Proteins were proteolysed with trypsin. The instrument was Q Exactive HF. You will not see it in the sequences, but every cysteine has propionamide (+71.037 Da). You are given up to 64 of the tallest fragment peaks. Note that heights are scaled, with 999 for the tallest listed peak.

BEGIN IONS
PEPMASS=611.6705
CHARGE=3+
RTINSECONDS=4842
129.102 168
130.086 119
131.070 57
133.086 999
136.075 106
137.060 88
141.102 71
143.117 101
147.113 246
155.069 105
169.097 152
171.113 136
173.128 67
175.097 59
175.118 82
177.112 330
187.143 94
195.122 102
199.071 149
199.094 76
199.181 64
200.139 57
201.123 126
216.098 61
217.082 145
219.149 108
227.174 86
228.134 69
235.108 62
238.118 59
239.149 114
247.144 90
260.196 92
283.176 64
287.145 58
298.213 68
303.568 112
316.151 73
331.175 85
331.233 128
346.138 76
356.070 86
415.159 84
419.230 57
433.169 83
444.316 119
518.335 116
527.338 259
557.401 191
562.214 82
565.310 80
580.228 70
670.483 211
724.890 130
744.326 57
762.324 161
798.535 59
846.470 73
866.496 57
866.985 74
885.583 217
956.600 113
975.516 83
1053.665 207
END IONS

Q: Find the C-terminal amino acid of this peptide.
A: Residue: lysine (K).

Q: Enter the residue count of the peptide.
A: 17 residues in total.

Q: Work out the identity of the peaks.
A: 147.113 [y1], 260.196 [y2], 331.233 [y3], 444.316 [y4], 557.401 [y5], 670.483 [y6], 798.535 [y7], 885.583 [y8], 956.600 [y9], 1053.665 [y10], 527.338 [y10^2], 217.082 [b2], 580.228 [b5], 129.102 [y1-H2O], 130.086 [y1-NH3], 518.335 [y10-H2O^2], 199.071 [b2-H2O], 346.138 [b3-H2O], 433.169 [b4-H2O], 562.214 [b5-H2O], 762.324 [b7-H2O], 298.213 [LLA internal], 316.151 [SEV internal]

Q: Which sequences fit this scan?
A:
1) ESFSEVTPASQILLALK (prob. 99%)